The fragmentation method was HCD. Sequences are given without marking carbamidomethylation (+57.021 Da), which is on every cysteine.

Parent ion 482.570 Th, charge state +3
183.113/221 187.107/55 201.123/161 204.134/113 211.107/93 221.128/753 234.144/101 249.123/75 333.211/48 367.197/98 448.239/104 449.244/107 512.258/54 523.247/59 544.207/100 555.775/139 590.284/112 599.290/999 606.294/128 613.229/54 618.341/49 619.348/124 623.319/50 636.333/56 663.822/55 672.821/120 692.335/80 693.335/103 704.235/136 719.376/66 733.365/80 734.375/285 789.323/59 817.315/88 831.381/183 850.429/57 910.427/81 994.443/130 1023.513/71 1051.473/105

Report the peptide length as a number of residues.
Peptide length = 12 residues.

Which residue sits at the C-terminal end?
K, that is, lysine.

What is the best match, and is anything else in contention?
TFSSIEREEYGK, high

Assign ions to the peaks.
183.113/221[int(SI-H2O)] 187.107/55[y2-NH3] 201.123/161[int(SI)] 204.134/113[y2] 211.107/93[n/a] 221.128/753[a2] 234.144/101[n/a] 249.123/75[b2] 333.211/48[n/a] 367.197/98[y3] 448.239/104[n/a] 449.244/107[n/a] 512.258/54[y8^2+] 523.247/59[n/a] 544.207/100[n/a] 555.775/139[y9^2+] 590.284/112[y10-H2O^2+] 599.290/999[y10^2+] 606.294/128[n/a] 613.229/54[n/a] 618.341/49[n/a] 619.348/124[n/a] 623.319/50[n/a] 636.333/56[n/a] 663.822/55[y11-H2O^2+] 672.821/120[y11^2+] 692.335/80[n/a] 693.335/103[n/a] 704.235/136[n/a] 719.376/66[n/a] 733.365/80[n/a] 734.375/285[n/a] 789.323/59[n/a] 817.315/88[n/a] 831.381/183[n/a] 850.429/57[n/a] 910.427/81[y7] 994.443/130[n/a] 1023.513/71[y8] 1051.473/105[n/a]

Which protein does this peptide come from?
FACT complex subunit SSRP1 (SSRP1, Q08945), residues 402 to 413.

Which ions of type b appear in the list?
b2.